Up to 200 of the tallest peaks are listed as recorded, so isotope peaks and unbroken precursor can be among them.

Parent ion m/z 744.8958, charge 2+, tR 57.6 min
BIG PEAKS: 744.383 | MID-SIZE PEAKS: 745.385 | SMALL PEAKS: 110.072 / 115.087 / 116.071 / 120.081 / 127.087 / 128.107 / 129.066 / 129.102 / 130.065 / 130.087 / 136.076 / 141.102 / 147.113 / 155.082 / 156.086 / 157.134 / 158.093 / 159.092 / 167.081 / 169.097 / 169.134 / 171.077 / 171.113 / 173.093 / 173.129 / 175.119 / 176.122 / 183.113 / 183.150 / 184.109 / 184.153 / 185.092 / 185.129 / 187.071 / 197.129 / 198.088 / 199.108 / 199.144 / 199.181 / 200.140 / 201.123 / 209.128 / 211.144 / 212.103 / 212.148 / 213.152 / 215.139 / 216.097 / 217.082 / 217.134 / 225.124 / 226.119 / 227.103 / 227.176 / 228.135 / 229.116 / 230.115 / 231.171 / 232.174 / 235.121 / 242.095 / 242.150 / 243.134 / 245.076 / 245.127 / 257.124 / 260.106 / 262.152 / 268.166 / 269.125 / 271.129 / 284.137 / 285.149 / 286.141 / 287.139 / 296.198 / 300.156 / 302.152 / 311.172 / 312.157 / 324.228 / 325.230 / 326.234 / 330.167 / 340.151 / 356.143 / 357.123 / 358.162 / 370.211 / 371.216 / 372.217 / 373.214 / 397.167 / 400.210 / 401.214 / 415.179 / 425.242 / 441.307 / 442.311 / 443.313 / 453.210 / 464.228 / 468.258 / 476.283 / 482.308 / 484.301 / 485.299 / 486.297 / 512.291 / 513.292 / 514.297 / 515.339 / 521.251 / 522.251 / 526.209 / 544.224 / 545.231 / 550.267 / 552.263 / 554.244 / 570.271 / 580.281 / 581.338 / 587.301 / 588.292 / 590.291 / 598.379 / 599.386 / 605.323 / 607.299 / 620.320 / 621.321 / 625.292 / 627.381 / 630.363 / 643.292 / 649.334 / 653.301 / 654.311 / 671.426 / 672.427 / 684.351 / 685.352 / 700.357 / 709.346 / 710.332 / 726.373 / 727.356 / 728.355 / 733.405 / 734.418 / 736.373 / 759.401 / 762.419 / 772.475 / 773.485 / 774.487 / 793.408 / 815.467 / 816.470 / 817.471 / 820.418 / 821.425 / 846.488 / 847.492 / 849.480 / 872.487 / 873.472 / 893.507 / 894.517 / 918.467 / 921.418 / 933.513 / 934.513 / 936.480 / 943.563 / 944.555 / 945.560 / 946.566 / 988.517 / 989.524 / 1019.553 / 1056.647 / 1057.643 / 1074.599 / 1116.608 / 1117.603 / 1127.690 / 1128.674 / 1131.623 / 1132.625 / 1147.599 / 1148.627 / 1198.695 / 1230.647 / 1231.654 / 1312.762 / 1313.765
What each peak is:
158.093 y1-NH3
175.119 y1
176.122 y1 isotope
217.082 a2
245.076 b2
330.167 a3
340.151 b3-H2O
358.162 b3
397.167 b4-H2O
415.179 b4
464.228 y4
521.251 y5
522.251 y5 isotope
526.209 b5-H2O
544.224 b5
545.231 b5 isotope
620.320 y6
621.321 y6 isotope
643.292 b6
733.405 y7
736.373 precursor-NH3++
846.488 y8
847.492 y8 isotope
945.560 y9
946.566 y9 isotope
1074.599 y10
1131.623 y11
1132.625 y11 isotope
Likeliest peptide: [+42.0106]-SDIGEVILVGGMTR
Probability: 85%
Competing matches: none close
PTMs: acetylation on the N-terminus; Formula: C63H109N17O22S; Mass error: +7.8 ppm; Intensity explained: 11%; Backbone bonds with an ion: 10 of 13; Protein: Stress-70 protein, mitochondrial (HSPA9, P38646); Position in protein: 378-391; Protein's organism: Homo sapiens

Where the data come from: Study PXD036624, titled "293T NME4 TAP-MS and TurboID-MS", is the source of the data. Sampled organism(s): Homo sapiens. Recorded for this sample: strain: HEK293T; material: cells; treatment: bait: NME4. The digesting enzyme was trypsin. Spectra were recorded on Q Exactive HF using HCD fragmentation.